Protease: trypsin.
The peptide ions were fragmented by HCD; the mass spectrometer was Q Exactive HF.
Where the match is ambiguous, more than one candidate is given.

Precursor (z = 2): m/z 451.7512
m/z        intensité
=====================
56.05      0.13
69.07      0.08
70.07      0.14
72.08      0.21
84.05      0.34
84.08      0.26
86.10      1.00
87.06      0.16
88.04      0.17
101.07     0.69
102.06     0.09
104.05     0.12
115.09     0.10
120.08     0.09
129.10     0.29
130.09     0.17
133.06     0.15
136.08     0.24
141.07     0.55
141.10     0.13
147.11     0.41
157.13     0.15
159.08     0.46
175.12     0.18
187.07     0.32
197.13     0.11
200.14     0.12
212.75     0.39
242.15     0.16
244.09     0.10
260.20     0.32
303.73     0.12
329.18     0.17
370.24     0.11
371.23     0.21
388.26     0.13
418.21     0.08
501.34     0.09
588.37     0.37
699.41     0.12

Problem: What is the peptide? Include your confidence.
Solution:
  ADQSLQLK: 0.99

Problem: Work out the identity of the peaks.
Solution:
imm Q-NH3	84.05
imm K-NH3	84.08
imm L/I	86.10
imm D	88.04
imm Q	101.07
y1-H2O	129.10
y1-NH3	130.09
y1	147.11
a2	159.08
b2	187.07
y2	260.20
int QSL	329.18
y3-H2O	370.24
y3-NH3	371.23
y3	388.26
y4	501.34
y5	588.37
y6-NH3	699.41

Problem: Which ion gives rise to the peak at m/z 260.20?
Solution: Ion y2 is the peak at m/z 260.20: the last 2 residues (LK), charge 1+.

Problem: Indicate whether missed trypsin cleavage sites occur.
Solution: No missed cleavages.

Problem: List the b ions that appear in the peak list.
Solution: b2.